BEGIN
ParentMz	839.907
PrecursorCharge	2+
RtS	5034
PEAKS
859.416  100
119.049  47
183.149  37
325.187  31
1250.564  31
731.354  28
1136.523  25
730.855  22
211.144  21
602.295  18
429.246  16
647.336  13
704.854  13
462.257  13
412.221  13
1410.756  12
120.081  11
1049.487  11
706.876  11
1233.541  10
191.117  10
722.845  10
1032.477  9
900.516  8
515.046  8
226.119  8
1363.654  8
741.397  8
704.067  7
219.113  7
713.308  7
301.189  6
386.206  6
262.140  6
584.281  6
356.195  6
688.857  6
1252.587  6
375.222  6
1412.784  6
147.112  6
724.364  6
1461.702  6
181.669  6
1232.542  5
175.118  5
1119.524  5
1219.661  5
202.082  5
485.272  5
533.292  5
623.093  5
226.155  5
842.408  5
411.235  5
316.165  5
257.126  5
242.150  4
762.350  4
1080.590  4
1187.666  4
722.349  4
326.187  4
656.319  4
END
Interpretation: FAPLNSW(+3.99)PDNASLDK [high, 90%]
Mods: oxidation to kynurenine on W7; Formula: C75H111N19O25; Explained intensity: 65%; From protein: Catalase-peroxidase (katG, P9WIE5); Location: 129-143; Stretches of unproven order: F1-A2, P8-D9
Annotation:
147.112,y1
262.140,y2
375.222,y3
462.257,y4
533.292,y5
647.336,y6
859.416,y8
1049.487,y9
1136.523,y10
1250.564,y11
1363.654,y12
730.855,y13²⁺
219.113,b2
316.165,b3
429.246,b4
1032.477,b9
1232.542,y11-H2O
1233.541,y11-NH3
722.349,y13-NH3²⁺
411.235,b4-H2O
191.117,a2
183.149,int. PL-CO
202.082,int. NS
211.144,int. PL
325.187,int. PLN
386.206,int. NASL
412.221,int. PLNS
602.295,int. PLNSW(+3.99)
120.081,immonium F
731.354,y13²⁺ M+1

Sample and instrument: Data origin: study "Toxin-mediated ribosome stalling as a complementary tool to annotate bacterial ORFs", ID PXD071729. In terms of species, the sample is from Mycobacterium tuberculosis H37Rv. The protease used was trypsin. MS/MS acquired on Orbitrap Eclipse.